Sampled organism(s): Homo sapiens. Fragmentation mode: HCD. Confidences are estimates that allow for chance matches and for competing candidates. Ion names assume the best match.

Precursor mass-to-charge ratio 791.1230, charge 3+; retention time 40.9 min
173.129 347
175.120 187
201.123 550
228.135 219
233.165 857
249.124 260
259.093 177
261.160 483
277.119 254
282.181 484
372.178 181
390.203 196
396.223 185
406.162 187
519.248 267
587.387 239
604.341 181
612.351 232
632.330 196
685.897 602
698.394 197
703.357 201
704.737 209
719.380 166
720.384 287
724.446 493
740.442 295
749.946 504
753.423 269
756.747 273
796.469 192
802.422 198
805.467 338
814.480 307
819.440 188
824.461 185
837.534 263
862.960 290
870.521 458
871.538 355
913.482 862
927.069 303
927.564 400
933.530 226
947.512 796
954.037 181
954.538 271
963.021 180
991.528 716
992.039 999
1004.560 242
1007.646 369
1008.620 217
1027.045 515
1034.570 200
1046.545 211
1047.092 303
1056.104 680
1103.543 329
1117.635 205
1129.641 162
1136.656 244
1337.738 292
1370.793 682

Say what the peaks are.
175.120 is y1; 587.387 is y5; 724.446 is y6; 837.534 is y7; 1007.646 is y9; 1370.793 is y12; 685.897 is y12++; 749.946 is y13++; 870.521 is y15++; 927.069 is y16++; 1056.104 is y18++; 1129.641 is y19++; 753.423 is y19+++; 261.160 is b2; 390.203 is b3; 519.248 is b4; 632.330 is b5; 824.461 is b14++; 805.467 is y14-NH3++; 1047.092 is y18-H2O++; 233.165 is a2; 372.178 is EEL internal; 406.162 is FEE internal; 927.564 is y16++ iso1

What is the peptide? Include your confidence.
LFEELLQKPHEGIIHSLVLR
Confidence: confident, 99%